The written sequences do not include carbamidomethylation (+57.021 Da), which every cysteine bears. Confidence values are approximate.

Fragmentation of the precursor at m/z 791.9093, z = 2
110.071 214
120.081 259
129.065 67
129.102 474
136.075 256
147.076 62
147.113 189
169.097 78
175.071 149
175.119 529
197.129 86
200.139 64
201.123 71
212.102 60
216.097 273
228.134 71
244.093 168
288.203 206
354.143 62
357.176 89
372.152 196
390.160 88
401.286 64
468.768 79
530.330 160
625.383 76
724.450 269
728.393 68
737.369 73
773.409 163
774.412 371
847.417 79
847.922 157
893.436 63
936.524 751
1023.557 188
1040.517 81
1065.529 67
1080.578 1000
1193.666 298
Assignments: 175.119 = y1, 288.203 = y2, 401.286 = y3, 625.383 = y5, 724.450 = y6, 936.524 = y8, 468.768 = y8 2+, 1023.557 = y9, 1080.578 = y10, 1193.666 = y11, 175.071 = b2, 390.160 = b4, 244.093 = b3-H2O, 372.152 = b4-H2O, 147.076 = a2, 216.097 = internal SQ, 110.071 = imm(H)
Likeliest peptide: SSSQLGSPDVSHLIR
Posterior probability: 0.99
Modified residues: none; Elemental formula: C66H111N21O24; Matched intensity: 60%; Cleavages seen: 10 of 14; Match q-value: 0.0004; Protein: Protein TANC2 (Tanc2, A2A690); Position in protein: 1742-1756; Precursor neutral mass: 1581.804 Da; Order taken from the database: S3-Q4, P8-D9, S11-H12

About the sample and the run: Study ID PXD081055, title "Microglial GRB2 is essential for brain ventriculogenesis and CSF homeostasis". Sample origin: Mus musculus. Sample details: material: whole brain; genotype: wild type (Grb2 fl/fl control). Enzyme: trypsin. Precursors were fragmented using HCD; instrument: Q Exactive Plus.